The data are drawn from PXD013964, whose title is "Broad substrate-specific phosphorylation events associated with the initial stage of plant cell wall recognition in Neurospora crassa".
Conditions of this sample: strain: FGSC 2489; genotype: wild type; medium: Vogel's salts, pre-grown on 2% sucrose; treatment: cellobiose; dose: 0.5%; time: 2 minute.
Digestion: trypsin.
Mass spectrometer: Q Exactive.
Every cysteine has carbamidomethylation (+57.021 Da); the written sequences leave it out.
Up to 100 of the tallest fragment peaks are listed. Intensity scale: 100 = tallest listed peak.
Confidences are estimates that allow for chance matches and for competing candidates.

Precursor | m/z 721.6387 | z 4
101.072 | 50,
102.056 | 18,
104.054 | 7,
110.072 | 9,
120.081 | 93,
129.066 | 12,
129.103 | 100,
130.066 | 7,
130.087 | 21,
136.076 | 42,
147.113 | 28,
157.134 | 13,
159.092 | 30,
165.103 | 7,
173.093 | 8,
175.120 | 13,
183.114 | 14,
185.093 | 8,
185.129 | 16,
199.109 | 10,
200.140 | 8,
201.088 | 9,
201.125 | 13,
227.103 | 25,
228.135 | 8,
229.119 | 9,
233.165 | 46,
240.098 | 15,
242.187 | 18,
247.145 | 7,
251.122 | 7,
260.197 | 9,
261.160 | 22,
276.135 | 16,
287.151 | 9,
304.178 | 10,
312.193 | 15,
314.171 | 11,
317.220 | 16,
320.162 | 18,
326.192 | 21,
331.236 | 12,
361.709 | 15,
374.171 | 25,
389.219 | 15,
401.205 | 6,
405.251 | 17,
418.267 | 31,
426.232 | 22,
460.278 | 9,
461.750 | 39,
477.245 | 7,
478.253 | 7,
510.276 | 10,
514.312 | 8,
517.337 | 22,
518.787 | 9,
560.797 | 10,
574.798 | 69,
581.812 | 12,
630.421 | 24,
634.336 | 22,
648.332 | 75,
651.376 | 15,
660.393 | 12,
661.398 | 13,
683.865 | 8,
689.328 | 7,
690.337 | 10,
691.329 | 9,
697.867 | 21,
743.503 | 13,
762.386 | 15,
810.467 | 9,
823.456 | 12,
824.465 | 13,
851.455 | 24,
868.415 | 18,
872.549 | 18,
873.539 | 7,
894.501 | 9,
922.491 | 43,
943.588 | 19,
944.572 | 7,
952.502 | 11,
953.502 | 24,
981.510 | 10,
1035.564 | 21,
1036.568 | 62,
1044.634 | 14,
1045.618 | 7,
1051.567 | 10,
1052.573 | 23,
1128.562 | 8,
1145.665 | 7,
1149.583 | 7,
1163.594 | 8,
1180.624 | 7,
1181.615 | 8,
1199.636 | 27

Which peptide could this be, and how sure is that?
FRPIHAEAPEFVEQSTTAEILVTGIK
Estimated confidence: high, 99%

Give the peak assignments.
129.10 y1-H2O; 120.08 immonium F; 648.33 b11++; 574.80 b10++; 101.07 immonium Q; 922.49 b8; 461.75 b8++; 418.27 y4; 147.11 y1; 227.10 int(PE); 374.17 int(PEF); 630.42 y6; 851.46 b7; 517.34 y5; 426.23 b7++; 130.09 y1-NH3; 697.87 b12++; 326.19 b5++; 943.59 y9; 872.55 y8; 102.06 immonium E; 242.19 y2-H2O; 317.22 y3; 361.71 b6++; 651.38 b5; 762.39 b13++; 1044.63 y10; 743.50 y7; 201.13 y4-NH3++; 823.46 a7; 314.17 int(AEI); 510.28 b9++; 199.11 int(PE-CO); 304.18 b2; 201.09 int(AE); 110.07 immonium H; 287.15 b2-NH3; 260.20 y2; 894.50 a8; 229.12 int(VE); 514.31 b4; 173.09 int(TA); 247.15 int(FV)

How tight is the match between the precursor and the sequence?
Referenced to the computed m/z of 721.6367, the error is +2.7 ppm.

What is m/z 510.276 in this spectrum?
Assignment for m/z 510.276: b9++, i.e. the first 9 residues (FRPIHAEAP), charge 2+.

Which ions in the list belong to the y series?
y1, y2, y3, y4, y5, y6, y7, y8, y9 and y10.